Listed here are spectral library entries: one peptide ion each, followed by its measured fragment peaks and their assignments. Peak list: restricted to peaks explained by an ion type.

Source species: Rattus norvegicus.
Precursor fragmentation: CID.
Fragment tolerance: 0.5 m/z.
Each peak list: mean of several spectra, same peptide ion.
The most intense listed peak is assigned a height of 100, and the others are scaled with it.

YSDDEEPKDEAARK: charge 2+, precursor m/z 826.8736
445.3 → 11 "y4"
458.0 → 14 "y8^2+"
481.2 → 10 "b4"
556.3 → 7 "y5-18"
574.3 → 45 "y5"
575.4 → 12 "y5 iso1"
587.0 → 22 "y10^2+"
592.1 → 6 "b5-18"
644.6 → 57 "y11^2+"
689.3 → 20 "y6"
690.3 → 6 "y6 iso1"
721.2 → 9 "b6-18"
739.2 → 14 "b6"
745.6 → 12 "y13^2+"
754.0 → 41 "b13^2+"
818.1 → 52 "parent-18^2+"
896.5 → 13 "y8-18"
897.6 → 10 "y8-18 iso1"
914.5 → 100 "y8"
915.6 → 44 "y8 iso1"
1025.5 → 7 "y9-18"
1043.5 → 20 "y9"
1044.4 → 12 "y9 iso1"
1061.4 → 13 "b9-18"
1079.3 → 29 "b9"
1080.4 → 12 "b9 iso1"
1172.5 → 13 "y10"
1173.5 → 7 "y10 iso1"
1208.4 → 9 "b10"
Conf.: very high

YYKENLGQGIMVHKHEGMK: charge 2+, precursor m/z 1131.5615
464.4 → 9 "y4"
601.4 → 31 "y5"
711.5 → 8 "y6-18"
729.5 → 14 "y6"
811.4 → 10 "b6"
840.4 → 11 "a7"
848.4 → 11 "y7-18"
866.5 → 30 "y7"
867.5 → 12 "y7 iso1"
904.8 → 17 "y16^2+"
964.8 → 58 "b16^2+"
965.4 → 29 "y8"
968.7 → 32 "y17^2+"
996.5 → 10 "b8"
1058.8 → 100 "b18^2+"
1078.4 → 9 "y9-18"
1096.5 → 27 "y9"
1097.5 → 13 "y9 iso1"
1166.6 → 8 "b10"
1266.7 → 21 "y11"
1267.6 → 14 "y11 iso1"
1377.7 → 8 "y12-17"
1378.7 → 9 "b12-18"
1396.6 → 21 "b12"
1397.6 → 13 "b12 iso1"
1451.7 → 28 "y13"
1452.7 → 18 "y13 iso1"
1533.6 → 26 "b13"
1564.8 → 8 "y14"
1644.8 → 7 "b14-17"
1661.7 → 43 "b14"
1662.8 → 36 "b14 iso1"
1678.8 → 13 "y15"
1679.7 → 12 "y15 iso1"
1780.9 → 12 "b15-18"
1928.0 → 9 "b16"
1929.1 → 8 "b16 iso1"
Conf.: very high

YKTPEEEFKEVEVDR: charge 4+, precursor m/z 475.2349
175.1 → 11 "y1"
290.1 → 22 "y2"
292.2 → 18 "b2"
310.3 → 43 "b5^2+"
374.8 → 29 "b6^2+"
389.2 → 82 "y3"
390.3 → 15 "y3 iso1"
437.8 → 13 "y7^2+"
439.3 → 20 "b7^2+"
461.2 → 14 "b11^3+"
500.3 → 7 "y4-18"
511.5 → 73 "y8^2+"
518.3 → 36 "y4"
519.3 → 10 "y4 iso1"
536.5 → 100 "y13^3+"
576.0 → 86 "y9^2+"
579.3 → 78 "y14^3+"
617.4 → 7 "y5"
619.3 → 8 "b5"
640.5 → 95 "y10^2+"
690.8 → 26 "b11^2+"
705.0 → 6 "y11^2+"
746.6 → 20 "b12-18^2+ or y6"
755.6 → 30 "b12^2+"
Conf.: very high